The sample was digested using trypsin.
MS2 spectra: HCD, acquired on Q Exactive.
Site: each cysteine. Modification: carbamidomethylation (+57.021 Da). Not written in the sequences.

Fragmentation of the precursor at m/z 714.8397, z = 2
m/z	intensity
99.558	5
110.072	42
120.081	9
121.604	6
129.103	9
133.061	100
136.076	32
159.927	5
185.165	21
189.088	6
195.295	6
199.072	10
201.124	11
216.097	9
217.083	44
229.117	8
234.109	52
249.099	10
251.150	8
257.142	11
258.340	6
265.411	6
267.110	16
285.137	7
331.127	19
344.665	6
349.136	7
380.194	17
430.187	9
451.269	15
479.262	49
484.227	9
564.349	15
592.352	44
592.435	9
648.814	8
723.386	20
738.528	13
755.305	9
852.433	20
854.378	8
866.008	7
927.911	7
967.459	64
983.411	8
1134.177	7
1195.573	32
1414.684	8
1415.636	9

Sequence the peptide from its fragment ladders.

Taking the precursor at m/z 714.8397 with its charge of 2+, we get a neutral mass of 1427.665 Da.

Starting from water plus a proton (19.018), the y series reads from the C-terminus:
y1 133.061: +114.043 = N
y2 234.109: +101.048 = T
y3 349.136: +115.027 = D
Final y -> MH+: 1079.54 = a gap, left open

b series from the N-terminal end, starting value H+ (1.007):
b 479.262: +478.255 = a gap, left open
b 592.352: +113.090 = L/I
b 723.386: +131.034 = M
b 852.433: +129.047 = E
b 967.459: +115.026 = D
b 1195.573: +228.114 = maybe D + L/I, or E + V; order not shown
The whole peptide (MH+ - H2O) lies 215.09 above the last b ion, matching maybe N + T, or Q + S; order not shown

From b 967.459, y 349.136 and the neutral mass: 113.08 = L/I

Partial sequence: <478.255>LMEDLDTN. I and L are not distinguished.

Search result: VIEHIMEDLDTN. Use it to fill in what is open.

- VIEH: calculated 478.254, observed 478.255
The peptide's calculated mass is 1427.660 Da.

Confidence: 0.99
Peak identities: 110.072 imm. H, 133.061 y1, 185.165 a2, 201.124 int(DL-CO), 216.097 y2-H2O, 217.083 y2-NH3, 229.117 int(DL), 234.109 y2, 249.099 int(EH-H2O), 251.150 int(HI), 267.110 int(EH), 331.127 y3-H2O, 349.136 y3, 380.194 int(IEH), 451.269 a4, 479.262 b4, 484.227 b8^2, 564.349 a5, 592.352 b5, 648.814 b11^2, 723.386 b6, 852.433 b7, 967.459 b8, 1195.573 b10